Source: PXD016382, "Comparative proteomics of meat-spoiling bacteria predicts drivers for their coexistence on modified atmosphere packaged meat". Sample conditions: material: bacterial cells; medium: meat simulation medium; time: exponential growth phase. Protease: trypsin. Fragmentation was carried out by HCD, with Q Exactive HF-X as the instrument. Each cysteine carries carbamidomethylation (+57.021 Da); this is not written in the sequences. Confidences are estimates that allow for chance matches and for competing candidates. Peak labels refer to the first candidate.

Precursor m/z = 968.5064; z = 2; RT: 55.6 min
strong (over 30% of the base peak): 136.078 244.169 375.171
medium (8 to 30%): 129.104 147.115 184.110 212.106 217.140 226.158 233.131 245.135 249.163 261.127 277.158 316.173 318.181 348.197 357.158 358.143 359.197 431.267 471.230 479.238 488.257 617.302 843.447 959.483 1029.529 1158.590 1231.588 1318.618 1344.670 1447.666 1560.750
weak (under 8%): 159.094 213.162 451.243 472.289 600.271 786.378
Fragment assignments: 129.104 = y1-H2O, 136.078 = imm(Y), 147.115 = y1, 159.094 = imm(W), 217.140 = a2, 245.135 = b2, 316.173 = b3, 318.181 = y3, 348.197 = internal-IAY, 431.267 = y4, 451.243 = a4, 479.238 = b4, 959.483 = y9, 1158.590 = y11, 1344.670 = y12
Top candidate: MIAYLWAQDEQGVIGNK
Est. probability: 0.90
Competing matches: none found
Modifications: none
Calculated monoisotopic mass: 1934.9560 Da
Explained intensity: 30%
Bond coverage: 9 of 16
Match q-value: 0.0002
Taxon: Carnobacterium maltaromaticum
Stretches of unproven order: M1-I2, A7-Q8, D9-V13, G15-N16